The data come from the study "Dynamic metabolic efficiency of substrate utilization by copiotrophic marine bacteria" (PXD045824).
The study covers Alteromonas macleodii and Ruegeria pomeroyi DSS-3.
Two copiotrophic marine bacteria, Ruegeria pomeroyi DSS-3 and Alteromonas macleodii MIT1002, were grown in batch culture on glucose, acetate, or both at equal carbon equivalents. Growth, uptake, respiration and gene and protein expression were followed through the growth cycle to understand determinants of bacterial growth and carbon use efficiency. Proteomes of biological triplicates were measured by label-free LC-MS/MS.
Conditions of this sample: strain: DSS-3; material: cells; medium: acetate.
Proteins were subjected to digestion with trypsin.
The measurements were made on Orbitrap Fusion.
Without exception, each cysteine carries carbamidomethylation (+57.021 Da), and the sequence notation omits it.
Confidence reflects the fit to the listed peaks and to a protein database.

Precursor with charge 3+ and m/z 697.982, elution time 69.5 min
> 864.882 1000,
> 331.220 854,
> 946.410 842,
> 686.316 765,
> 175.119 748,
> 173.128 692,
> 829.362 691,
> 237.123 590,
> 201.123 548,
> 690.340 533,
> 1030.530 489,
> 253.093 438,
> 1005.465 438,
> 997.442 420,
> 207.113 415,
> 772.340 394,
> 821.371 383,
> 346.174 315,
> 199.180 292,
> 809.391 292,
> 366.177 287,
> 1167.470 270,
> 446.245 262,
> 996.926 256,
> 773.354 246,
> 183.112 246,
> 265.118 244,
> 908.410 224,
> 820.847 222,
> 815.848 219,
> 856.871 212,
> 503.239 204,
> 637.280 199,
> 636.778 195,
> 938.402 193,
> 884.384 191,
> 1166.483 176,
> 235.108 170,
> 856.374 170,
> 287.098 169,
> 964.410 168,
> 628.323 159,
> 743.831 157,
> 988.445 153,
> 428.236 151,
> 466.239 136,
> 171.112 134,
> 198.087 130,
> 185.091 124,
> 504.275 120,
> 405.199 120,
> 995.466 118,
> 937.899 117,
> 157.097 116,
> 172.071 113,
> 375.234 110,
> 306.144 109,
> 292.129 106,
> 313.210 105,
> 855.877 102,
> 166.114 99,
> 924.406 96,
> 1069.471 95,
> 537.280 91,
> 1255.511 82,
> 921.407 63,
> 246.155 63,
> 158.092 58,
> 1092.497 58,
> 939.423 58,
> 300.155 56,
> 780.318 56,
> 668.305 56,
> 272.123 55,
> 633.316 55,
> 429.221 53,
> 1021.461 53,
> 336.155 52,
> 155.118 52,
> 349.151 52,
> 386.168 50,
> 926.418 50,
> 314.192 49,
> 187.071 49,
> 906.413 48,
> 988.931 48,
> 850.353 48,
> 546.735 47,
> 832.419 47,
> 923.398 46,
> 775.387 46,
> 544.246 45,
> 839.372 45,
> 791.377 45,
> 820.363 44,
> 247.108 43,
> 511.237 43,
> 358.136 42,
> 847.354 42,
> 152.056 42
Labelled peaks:
ion	m/z
y(15) 2+	864.882
y(2)	331.220
y(16) 2+	946.410
y(11) 2+	686.316
y(1)	175.119
a(2)	173.128
y(14) 2+	829.362
int. TY-CO	237.123
b(2)	201.123
int. YA-CO	207.113
y(13) 2+	772.340
b(3)-H2O	346.174
y(6)	809.391
y(3)	446.245
y(17) 2+	996.926
b(2)-H2O	183.112
int. TY	265.118
y(14)-NH3 2+	820.847
y(15)-NH3 2+ isotope	856.871
y(10) 2+ isotope	637.280
y(10) 2+	636.778
y(16)-NH3 2+ isotope	938.402
int. YA	235.108
y(15)-NH3 2+	856.374
int. NGD	287.098
y(8)-NH3	964.410
y(12) 2+	743.831
y(3)-H2O	428.236
y(6) 2+	405.199
y(16)-NH3 2+	937.899
int. NG	172.071
int. YQ	292.129
y(2)-H2O	313.210
y(15)-H2O 2+	855.877
y(2) 2+	166.114
y(7)	924.406
y(1)-NH3	158.092
int. GDV	272.123
y(3)-NH3	429.221
int. TYA	336.155
int. YAN	349.151
int. NGDV	386.168
y(2)-NH3	314.192
y(7)-H2O	906.413
y(9)-NH3 2+	546.735
y(4)-NH3	544.246
y(6)-H2O	791.377
y(14)-H2O 2+	820.363
int. TY-H2O	247.108
int. ANGD	358.136
Interpretation: VTYANGDVYQGDFTDDRR, secure, 99%
PTMs: none | Elemental formula: C89H130N26O33 | Calculated mass: 2090.9294 Da | Intensity explained: 63% | From protein: MORN repeat protein (SPO0425, Q5LWB7) | Protein positions: 237-254 | Observed mass: 2090.924 Da